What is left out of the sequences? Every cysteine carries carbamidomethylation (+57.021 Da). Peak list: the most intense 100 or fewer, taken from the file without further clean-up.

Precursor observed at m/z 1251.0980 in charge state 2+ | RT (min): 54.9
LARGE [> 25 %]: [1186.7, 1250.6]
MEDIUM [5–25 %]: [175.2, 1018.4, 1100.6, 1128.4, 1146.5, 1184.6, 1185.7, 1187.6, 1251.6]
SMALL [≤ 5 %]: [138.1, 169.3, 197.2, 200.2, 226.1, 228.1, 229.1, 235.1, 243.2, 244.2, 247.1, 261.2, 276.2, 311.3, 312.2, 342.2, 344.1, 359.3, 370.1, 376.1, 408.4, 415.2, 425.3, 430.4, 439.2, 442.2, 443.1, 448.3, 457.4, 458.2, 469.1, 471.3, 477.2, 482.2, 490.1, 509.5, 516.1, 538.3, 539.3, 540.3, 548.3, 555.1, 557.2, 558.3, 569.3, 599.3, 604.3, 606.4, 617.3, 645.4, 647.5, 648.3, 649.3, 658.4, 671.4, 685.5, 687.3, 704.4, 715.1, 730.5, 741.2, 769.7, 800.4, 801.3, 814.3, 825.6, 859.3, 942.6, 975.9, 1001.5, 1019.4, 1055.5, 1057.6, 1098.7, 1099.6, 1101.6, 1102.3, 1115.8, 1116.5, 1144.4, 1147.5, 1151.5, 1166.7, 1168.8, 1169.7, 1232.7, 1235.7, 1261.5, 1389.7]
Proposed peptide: MDPVNNINVDKDKPYLYCFR
Posterior probability: 99%
Mods: only the fixed ones | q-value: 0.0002 | Protein match: Lipopolysaccharide-responsive and beige-like anchor protein (LRBA, P50851) | Location: 239-258 | Protein's organism: Homo sapiens | Neutral mass: 2500.181 Da
Assigned peaks: 175.2 = y1+ | 247.1 = b2+ | 344.1 = b3+ | 425.3 = b4-H2O+ | 1018.4 = y7+ | 1019.4 = y7+ iso1 | 1146.5 = y8+ | 1147.5 = y8+ iso1 | 1261.5 = y9+ | 1389.7 = y10+

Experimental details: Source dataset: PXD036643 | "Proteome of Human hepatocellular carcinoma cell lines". The sample comes from Homo sapiens. Recorded for this sample: run type: fraction series; strain: HCCLM3; material: cultured cells; health: hepatocellular carcinoma; medium: DMEM with 10% fetal bovine serum; extract: whole-cell lysate tryptic peptides, high-pH reversed-phase fractionated; fraction: 5. Cleavage enzyme: trypsin. Spectra were recorded on Q Exactive HF using HCD fragmentation. Expect fragment mass errors of up to 0.5 m/z.